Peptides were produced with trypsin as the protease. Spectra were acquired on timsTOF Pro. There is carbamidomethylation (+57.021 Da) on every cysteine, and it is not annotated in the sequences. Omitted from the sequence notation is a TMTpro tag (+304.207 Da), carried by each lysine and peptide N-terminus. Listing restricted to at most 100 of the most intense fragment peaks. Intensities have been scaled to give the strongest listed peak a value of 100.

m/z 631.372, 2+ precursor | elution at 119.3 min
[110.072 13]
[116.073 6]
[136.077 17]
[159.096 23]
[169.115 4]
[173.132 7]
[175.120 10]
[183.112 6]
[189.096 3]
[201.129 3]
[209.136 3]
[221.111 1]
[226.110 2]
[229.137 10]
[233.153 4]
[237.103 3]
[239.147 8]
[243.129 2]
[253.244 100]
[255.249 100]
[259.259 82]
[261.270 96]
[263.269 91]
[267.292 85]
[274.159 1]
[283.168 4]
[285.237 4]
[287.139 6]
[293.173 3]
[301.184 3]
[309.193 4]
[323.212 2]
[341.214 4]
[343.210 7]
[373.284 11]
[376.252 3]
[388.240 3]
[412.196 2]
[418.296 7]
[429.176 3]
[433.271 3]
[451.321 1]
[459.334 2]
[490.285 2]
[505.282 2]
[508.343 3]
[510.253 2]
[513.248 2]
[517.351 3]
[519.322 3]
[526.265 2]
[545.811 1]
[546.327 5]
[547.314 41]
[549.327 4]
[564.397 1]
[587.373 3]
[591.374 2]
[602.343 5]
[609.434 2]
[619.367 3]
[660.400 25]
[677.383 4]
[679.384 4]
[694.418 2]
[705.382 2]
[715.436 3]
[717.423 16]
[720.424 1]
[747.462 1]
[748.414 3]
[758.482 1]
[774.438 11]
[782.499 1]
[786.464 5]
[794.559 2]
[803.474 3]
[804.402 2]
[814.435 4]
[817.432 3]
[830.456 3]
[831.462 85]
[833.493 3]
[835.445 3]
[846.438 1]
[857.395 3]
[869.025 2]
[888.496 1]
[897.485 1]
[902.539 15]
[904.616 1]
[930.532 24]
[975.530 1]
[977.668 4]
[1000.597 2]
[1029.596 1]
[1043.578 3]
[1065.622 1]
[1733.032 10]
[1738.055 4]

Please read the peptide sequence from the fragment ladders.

For the precursor at m/z 631.372 in charge state 2+, the neutral mass is 1260.729 Da.

y ladder, read from the C-terminal end, beginning with water plus a proton (19.018):
y2 233.153: +214.135 = possibly L/I + T
y? 602.343: +369.190 = an open gap
y? 715.436: +113.093 = L/I
How far from the last y ion to MH+? 546.30 = possibly N + Q, after taking off the terminal +304.21

Here is the b series, read from the N-terminus and starting from a proton (1.007):
b1 376.252: +375.245 = A with the terminal +304.21
b2 433.271: +57.019 = G
b3 547.314: +114.043 = N
b4 660.400: +113.086 = L/I
b5 717.423: +57.023 = G
b6 774.438: +57.015 = G
b7 831.462: +57.024 = G
b8 930.532: +99.070 = V
b9 1029.596: +99.064 = V
From the final b ion to the whole peptide (MH+ minus water): 214.13 = possibly L/I + T

So far the sequence reads AGNLGGGVV[gap 214.135], with masses in place of the unread parts. L = Leu or Ile.

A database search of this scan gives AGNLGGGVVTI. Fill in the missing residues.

214.135 Da is TI, whose residues add up to 214.132.
Whole peptide: calculated 1260.736 Da, measured 1260.729.

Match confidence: secure
Annotation:
233.15 y2
376.25 b1
433.27 b2
519.32 a3
547.31 b3
602.34 y7
660.40 b4
715.44 y8
717.42 b5
774.44 b6
814.44 b7-NH3
831.46 b7
902.54 a8
930.53 b8
1029.60 b9